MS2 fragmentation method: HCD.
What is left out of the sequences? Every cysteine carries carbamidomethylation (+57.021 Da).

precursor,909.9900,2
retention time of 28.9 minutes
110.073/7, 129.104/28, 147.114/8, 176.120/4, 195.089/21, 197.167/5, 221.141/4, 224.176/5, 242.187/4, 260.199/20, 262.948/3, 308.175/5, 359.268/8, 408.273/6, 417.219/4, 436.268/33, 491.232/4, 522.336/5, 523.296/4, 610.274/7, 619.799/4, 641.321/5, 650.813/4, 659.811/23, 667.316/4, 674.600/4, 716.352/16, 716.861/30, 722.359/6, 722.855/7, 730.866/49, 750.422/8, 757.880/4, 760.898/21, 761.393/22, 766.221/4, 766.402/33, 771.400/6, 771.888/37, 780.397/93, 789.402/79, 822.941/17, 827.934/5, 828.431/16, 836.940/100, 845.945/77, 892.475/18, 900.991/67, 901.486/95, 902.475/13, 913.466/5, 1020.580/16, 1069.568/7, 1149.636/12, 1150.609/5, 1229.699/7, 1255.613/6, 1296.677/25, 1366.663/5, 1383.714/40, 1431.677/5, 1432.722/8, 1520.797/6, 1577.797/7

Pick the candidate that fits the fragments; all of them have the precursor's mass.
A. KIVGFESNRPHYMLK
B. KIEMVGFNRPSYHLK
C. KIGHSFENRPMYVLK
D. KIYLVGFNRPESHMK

C, namely KIGHSFENRPMYVLK. Matches (b and y ions) = 8 for A, 8 for B, 21 for C and 7 for D.

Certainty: 99%
Fragment ions:
110.073 imm(H)
129.104 y1-H2O
147.114 y1
195.089 internal GH
224.176 b2-H2O
242.187 b2
260.199 y2
308.175 internal IGH
359.268 y3
408.273 a4
436.268 b4
491.232 internal PMYV
522.336 y4
523.296 b5
722.359 b12-NH3++
722.855 b12-NH3++ 13C
730.866 b12++
750.422 y6
760.898 y12++
761.393 y12++ 13C
771.400 b13-H2O++
771.888 b13-NH3++
780.397 b13++
789.402 y13++
827.934 b14-H2O++
828.431 b14-NH3++
836.940 b14++
845.945 y14++
900.991 parent-H2O++
901.486 parent-NH3++
913.466 b8
1020.580 y8
1069.568 b9
1149.636 y9
1296.677 y10
1366.663 y11-NH3
1383.714 y11
1520.797 y12
1577.797 y13